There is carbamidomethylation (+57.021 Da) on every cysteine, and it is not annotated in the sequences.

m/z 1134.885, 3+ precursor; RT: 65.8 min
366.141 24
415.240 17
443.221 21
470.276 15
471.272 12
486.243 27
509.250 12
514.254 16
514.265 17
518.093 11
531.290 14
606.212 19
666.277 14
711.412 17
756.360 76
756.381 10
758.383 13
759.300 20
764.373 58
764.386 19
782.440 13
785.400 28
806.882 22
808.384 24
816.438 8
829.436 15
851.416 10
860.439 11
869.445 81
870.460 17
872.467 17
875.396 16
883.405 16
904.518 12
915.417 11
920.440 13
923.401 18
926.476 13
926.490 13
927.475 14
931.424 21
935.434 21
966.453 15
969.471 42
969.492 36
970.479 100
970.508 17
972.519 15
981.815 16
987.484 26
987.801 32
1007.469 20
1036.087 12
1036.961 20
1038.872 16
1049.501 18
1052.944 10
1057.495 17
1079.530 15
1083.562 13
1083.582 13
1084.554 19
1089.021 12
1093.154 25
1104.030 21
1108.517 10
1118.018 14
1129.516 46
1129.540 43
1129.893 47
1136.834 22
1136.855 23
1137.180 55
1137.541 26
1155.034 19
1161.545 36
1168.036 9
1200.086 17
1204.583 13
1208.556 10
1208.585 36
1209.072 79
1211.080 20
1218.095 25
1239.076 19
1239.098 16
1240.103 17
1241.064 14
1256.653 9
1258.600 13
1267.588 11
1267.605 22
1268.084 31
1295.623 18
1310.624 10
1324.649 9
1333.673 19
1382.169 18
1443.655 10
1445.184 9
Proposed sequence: [Gln->pyro-Glu]-QFIAAQNLGPASGHGTPASSPSSSSLPSPMSPTPR
Posterior probability: 90%
Other candidates: none
Elemental formula: C146H228N42O50S | Cleavages seen: 12 of 34 | Neutral mass: 3401.633 Da | Residues whose order the peaks leave open: Q1-A4, Q6-N7, P10-A11, S12-A18, P21-S23, S24-L26, P27-S28, P29-S31, P32-R35
Peak labels: 443.221 is b4; 470.276 is y4; 514.265 is b5; 756.360 is b7; 758.383 is b16-H2O²⁺; 764.373 is y15²⁺; 785.400 is y7; 806.882 is b17-H2O²⁺; 851.416 is b18²⁺; 869.445 is b8; 926.476 is b9; 927.475 is b9 13C; 969.492 is y9; 1108.517 is b24-H2O²⁺; 1155.034 is y24²⁺; 1208.585 is b26-H2O²⁺; 1209.072 is b26-NH3²⁺; 1239.098 is y26²⁺; 1256.653 is y12; 1258.600 is y27-H2O²⁺; 1267.605 is y27²⁺; 1445.184 is y30²⁺

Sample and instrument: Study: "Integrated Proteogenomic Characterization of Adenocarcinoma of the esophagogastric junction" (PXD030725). The sample is from Homo sapiens. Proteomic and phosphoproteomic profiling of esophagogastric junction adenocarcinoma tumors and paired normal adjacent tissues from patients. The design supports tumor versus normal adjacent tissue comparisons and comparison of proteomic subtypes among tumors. Experimental condition: material: esophagogastric junction tissue. The digestion used trypsin. Instrument of acquisition: autoflex.